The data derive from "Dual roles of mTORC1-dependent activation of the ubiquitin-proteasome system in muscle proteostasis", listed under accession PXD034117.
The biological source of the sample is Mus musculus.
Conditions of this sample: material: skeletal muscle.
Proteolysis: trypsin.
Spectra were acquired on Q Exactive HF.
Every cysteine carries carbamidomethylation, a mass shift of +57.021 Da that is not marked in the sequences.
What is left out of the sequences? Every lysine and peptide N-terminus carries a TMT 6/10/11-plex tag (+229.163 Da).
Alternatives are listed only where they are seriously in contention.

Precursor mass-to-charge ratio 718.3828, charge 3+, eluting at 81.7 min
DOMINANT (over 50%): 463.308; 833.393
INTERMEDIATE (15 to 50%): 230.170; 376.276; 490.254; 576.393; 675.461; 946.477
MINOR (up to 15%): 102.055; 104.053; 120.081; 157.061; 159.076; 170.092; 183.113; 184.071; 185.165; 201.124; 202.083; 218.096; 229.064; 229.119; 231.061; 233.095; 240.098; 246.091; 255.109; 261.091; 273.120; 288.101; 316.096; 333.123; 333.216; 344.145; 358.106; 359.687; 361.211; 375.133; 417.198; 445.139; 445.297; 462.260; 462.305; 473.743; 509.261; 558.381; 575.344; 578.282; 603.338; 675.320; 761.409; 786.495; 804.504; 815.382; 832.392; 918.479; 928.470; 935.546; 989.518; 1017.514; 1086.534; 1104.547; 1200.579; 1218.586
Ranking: {"MEIDDLASNMEVISK": "99%"}
Intensity explained: 92%
Bonds covered: 13 of 14
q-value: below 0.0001
Source protein: Myosin-1 (Myh1, Q5SX40)
Residues: 1233-1247
Observed mass: 2152.127 Da
Order taken from the database: none
Explained peaks: 833.393 is b_5, 463.308 is y_2, 576.393 is y_3, 946.477 is b_6, 376.276 is y_1, 230.170 is whole tag, 675.461 is y_4, 490.254 is b_2, 1017.514 is b_7, 603.338 is b_3, 1086.534 is b_8-H2O, 804.504 is y_5, 202.083 is int. SN, 104.053 is imm M, 261.091 is int. ME, 361.211 is b_1, 231.061 is int. DD, 1104.547 is b_8, 1218.586 is b_9, 201.124 is int. IS, 246.091 is int. NM, 229.119 is int. ID, 333.123 is int. SNM, 462.260 is a_2, 918.479 is a_6, 375.133 is int. NME, 786.495 is y_5-H2O, 333.216 is a_1, 159.076 is int. AS, 575.344 is a_3, 218.096 is int. NM-CO, 233.095 is int. ME-CO, 344.145 is int. IDD, 815.382 is b_5-H2O, 989.518 is a_7, 935.546 is y_6, 1200.579 is b_9-H2O, 183.113 is int. IS-H2O, 102.055 is imm E, 184.071 is int. SN-H2O, 558.381 is y_3-H2O, 273.120 is int. ASN, 928.470 is b_6-H2O, 445.297 is y_2-H2O, 255.109 is int. ASN-H2O